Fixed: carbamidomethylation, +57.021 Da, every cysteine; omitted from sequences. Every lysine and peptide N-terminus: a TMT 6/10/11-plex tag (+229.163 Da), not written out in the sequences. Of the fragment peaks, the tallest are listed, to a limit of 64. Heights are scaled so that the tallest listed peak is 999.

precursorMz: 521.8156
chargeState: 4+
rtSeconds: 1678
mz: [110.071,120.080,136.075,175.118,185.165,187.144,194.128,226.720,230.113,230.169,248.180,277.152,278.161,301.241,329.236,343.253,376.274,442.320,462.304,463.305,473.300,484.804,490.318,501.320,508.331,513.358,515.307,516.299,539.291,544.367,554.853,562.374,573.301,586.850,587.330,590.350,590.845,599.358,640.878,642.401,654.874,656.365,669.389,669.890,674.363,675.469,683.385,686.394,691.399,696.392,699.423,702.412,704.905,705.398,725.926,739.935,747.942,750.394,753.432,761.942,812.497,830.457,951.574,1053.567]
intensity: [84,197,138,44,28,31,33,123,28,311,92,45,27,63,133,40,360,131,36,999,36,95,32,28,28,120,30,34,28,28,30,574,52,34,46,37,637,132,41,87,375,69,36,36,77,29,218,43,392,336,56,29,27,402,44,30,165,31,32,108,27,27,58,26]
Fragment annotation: 463.305 (y2); 590.845 (b9++); 562.374 (y3); 705.398 (b11++); 654.874 (b10++); 376.274 (y1); 696.392 (b11-H2O++); 230.169 (tag ion); 329.236 (b1); 442.320 (b2); 513.358 (b3); 761.942 (b12++); 484.804 (b7++); 642.401 (b4); 301.241 (a1); 951.574 (b7-NH3); 699.423 (b5); 753.432 (b12-NH3++); 544.367 (y3-H2O); 230.113 (QT internal); 812.497 (b6)
Possible sequences:
1. VIAEGLRPDQTLVSK (confidence 99%)
Modifications: only the fixed ones
Formula: C87[13C]8H164N22[15N]2O27
Calculated monoisotopic mass: 2083.2407 Da
Precursor mass error: -3.5 ppm
Cleavages seen: 13 of 14
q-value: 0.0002
Taxon: Arabidopsis thaliana
Precursor neutral mass: 2083.233 Da
Order not shown by the fragments: P8-D9

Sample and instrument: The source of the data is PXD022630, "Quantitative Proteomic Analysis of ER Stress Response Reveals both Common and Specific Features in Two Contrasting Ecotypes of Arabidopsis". Biological source: Arabidopsis thaliana. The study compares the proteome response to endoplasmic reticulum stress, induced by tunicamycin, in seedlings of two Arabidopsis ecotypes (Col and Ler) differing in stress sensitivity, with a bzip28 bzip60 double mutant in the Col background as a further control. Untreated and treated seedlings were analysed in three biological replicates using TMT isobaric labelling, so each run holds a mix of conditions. Sample details: material: whole seedlings. The digest was prepared with trypsin. The measurements used Q Exactive as the mass spectrometer and HCD for fragmentation.